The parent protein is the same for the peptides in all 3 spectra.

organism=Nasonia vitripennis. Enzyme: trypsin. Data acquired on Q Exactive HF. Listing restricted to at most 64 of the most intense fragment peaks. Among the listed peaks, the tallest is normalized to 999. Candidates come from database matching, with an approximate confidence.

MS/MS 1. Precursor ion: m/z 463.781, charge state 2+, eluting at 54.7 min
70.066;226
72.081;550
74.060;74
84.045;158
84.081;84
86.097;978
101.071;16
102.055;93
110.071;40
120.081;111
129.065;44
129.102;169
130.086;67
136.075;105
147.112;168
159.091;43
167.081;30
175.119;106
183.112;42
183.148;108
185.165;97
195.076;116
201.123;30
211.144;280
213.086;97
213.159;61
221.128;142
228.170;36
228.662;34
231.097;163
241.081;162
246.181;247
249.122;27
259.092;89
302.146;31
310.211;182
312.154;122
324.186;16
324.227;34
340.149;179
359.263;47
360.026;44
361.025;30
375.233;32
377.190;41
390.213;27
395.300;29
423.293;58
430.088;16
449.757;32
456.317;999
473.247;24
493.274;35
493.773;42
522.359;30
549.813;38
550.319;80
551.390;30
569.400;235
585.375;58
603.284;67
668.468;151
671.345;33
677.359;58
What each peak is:
* 147.112 = y1 +K
* 246.181 = y2 +V
* 359.263 = y3 +L
* 456.317 = y4 +P
* 228.662 = y4^2
* 569.400 = y5 +L
* 668.468 = y6 +V
* 259.092 = b2 +EE
* 129.102 = y1-H2O
* 130.086 = y1-NH3
* 228.170 = y2-H2O
* 241.081 = b2-H2O
* 340.149 = b3-H2O
* 102.055 = a1
* 231.097 = a2
* 183.148 = internal-LP-CO
* 185.165 = internal-VL-CO
* 211.144 = internal-LP
* 213.159 = internal-VL
* 310.211 = internal-VLP
* 324.227 = internal-LPL
* 423.293 = internal-VLPL
* 70.066 = imm(P)
* 72.081 = imm(V)
* 84.045 = imm(E-H2O)
* 84.081 = imm(K-NH3)
* 86.097 = imm(L/I)
Shortlist:
* EEVLPLVK [confident, 99%]

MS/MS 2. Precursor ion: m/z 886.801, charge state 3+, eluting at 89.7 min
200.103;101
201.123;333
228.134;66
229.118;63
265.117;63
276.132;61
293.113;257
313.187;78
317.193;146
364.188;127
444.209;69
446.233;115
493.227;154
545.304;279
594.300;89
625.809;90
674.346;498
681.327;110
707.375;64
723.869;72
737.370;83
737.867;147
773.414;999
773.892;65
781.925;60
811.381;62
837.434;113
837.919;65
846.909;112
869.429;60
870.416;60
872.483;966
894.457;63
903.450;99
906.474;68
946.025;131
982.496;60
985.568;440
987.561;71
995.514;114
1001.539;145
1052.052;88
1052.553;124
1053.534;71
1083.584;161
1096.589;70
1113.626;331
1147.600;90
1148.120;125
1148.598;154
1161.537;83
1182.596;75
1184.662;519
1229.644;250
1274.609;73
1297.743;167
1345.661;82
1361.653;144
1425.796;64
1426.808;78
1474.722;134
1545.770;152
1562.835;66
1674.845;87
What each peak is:
* 317.193 = y3 +AAR
* 446.233 = y4 +E
* 545.304 = y5 +V
* 674.346 = y6 +E
* 773.414 = y7 +V
* 872.483 = y8 +V
* 985.568 = y9 +I
* 1113.626 = y10 +Q
* 1184.662 = y11 +A
* 1297.743 = y12 +I
* 1425.796 = y13 +Q
* 781.925 = y14^2 +H
* 946.025 = y17^2 +SLQ
* 1083.584 = y19^2 +FQ
* 1148.120 = y20^2 +E
* 1229.644 = y21^2 +Y
* 201.123 = b2 +SI
* 364.188 = b3 +Y
* 493.227 = b4 +E
* 1361.653 = b11
* 681.327 = b11^2
* 1474.722 = b12 +I
* 737.867 = b12^2
* 1545.770 = b13 +A
* 1096.589 = y10-NH3
* 1001.539 = y18-NH3^2
* 200.103 = internal-AQ
* 229.118 = internal-VE
* 265.117 = internal-YE-CO
* 276.132 = internal-FQ
* 293.113 = internal-YE
* 313.187 = internal-QIA
* 1426.808 = y13 13C
Shortlist:
* SIYEFQSLQHQIAQIVVEVEAAR [confident, 99%]

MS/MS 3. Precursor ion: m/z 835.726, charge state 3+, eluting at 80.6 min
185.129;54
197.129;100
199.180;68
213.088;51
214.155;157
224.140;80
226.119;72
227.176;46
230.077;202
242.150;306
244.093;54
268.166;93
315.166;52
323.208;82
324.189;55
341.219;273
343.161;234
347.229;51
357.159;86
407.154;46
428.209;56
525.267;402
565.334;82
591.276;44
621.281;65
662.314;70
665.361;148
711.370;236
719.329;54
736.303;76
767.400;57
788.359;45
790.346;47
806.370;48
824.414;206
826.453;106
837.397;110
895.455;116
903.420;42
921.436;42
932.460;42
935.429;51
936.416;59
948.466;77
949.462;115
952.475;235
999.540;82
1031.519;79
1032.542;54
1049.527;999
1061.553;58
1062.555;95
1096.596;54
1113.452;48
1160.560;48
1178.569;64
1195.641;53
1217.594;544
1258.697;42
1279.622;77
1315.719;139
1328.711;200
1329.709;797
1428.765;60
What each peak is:
* 347.229 = y3 +SLK
* 565.334 = y5 +AF
* 767.400 = y7 +SD
* 824.414 = y8 +G
* 895.455 = y9 +A
* 952.475 = y10 +G
* 1049.527 = y11 +P
* 525.267 = y11^2
* 1178.569 = y12 +E
* 1279.622 = y13 +T
* 185.129 = b2 +LA
* 428.209 = b4 +NE
* 591.276 = b5 +Y
* 662.314 = b6 +A
* 719.329 = b7 +G
* 806.370 = b8 +S
* 1113.452 = b10 +FC[Carbamidomethyl]
* 1031.519 = y11-H2O
* 1160.560 = y12-H2O
* 788.359 = b8-H2O
* 935.429 = b9-H2O
* 936.416 = b9-NH3
* 226.119 = internal-PGA
* 407.154 = internal-NEY
Shortlist:
* LANEYAGSFC[Carbamidomethyl]LTEPGAGSDAFSLK [confident, 99%]
Likely co-fragmented peptide: QLVPGLLLVDNGTDSK (2+), giving b2 242.150, b3 341.219, y6 621.281, y9 948.466, y10 1061.553, y13 1328.711

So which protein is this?
Short/branched chain specific acyl-CoA dehydrogenase, mitochondrial (A0A7M7G5K5).

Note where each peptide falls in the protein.
EEVLPLVK (57-64), LANEYAGSFCLTEPGAGSDAFSLK (149-172), SIYEFQSLQHQIAQIVVEVEAAR (308-330).

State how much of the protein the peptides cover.
Coverage: 55 of 416 residues, 13%.